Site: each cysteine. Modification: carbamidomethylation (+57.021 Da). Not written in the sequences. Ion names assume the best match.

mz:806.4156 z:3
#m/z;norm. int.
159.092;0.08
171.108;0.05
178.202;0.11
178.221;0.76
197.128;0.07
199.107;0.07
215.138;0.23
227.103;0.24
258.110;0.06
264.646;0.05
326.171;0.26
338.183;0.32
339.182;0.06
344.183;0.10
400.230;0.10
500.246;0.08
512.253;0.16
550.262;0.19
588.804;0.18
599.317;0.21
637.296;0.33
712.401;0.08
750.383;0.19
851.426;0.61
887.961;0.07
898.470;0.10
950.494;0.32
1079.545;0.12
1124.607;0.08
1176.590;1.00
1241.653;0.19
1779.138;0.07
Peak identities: y10 at 1176.590, y7 at 851.426, y5 at 637.296, y8 at 950.494, y2 at 338.183, b3-18 at 326.171, internal-PE at 227.103, a2 at 215.138, internal-K[+114.0429]QEV at 599.317, y6 at 750.383, b9 at 1241.653, y4 at 550.262, y10^2+ at 588.804, b4-18 at 512.253, y9 at 1079.545, b3 at 344.183, internal-K[+114.0429]QE at 500.246, Imm-W at 159.092, y14^2+ at 887.961, internal-VP at 197.128, internal-PE-28 at 199.107, internal-QE at 258.110
Shortlist: {"ELTWLK[+114.0429]QEVPEVTLSPDYR": "99%"}
Calculated monoisotopic mass: 2416.2274 Da | Matched intensity: 78% | Bonds covered: 10 of 18 | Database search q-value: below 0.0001 | Neutral mass: 2416.225 Da | Residues whose order the peaks leave open: E1-T3, W4-L5, K6-V9, P16-D17, Y18-R19

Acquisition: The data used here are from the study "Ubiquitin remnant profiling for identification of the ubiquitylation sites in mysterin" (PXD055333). Sample species: Homo sapiens. Recorded for this sample: strain: HEK293T; material: cells; genotype: mysterin RING finger mutant (H4014N) overexpression; extract: K-ε-GG ubiquitin remnant peptide enrichment. The peptides result from digestion with trypsin. Instrument = Orbitrap Fusion Lumos; fragmentation = HCD.